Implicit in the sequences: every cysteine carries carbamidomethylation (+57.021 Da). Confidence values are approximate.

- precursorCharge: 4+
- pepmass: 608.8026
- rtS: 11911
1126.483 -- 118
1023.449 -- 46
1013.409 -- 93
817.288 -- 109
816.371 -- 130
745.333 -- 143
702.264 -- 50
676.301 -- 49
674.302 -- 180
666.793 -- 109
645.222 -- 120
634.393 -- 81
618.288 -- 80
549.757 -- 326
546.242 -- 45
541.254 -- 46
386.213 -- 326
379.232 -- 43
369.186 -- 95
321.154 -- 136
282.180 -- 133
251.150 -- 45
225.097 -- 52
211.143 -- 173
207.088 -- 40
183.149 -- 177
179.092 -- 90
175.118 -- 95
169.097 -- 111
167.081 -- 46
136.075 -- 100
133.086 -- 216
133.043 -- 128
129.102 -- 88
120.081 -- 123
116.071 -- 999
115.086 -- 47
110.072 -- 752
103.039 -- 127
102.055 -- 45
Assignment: GAPPGS(ph)PEPPALLAAPLAAGACPGGR (low, 60%); or anything else (low, 40%)
Measured neutral mass: 2431.181 Da
Ion assignments: 102.055: E immonium | 133.043: C(cam) immonium | 175.118: y1+ | 369.186: y4-NH3+ | 386.213: y4+ | 546.242: y5+ | 674.302: y7+ | 745.333: y8+ | 816.371: y9+

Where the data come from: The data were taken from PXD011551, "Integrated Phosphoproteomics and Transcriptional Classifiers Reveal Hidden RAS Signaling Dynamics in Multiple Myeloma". The sample derives from Homo sapiens. Sample details: health: multiple myeloma; strain: MM.1S; extract: phosphopeptide enrichment (Fe3+-IMAC). Protein digestion was performed with trypsin. Fragmentation: HCD; instrument: Q Exactive Plus.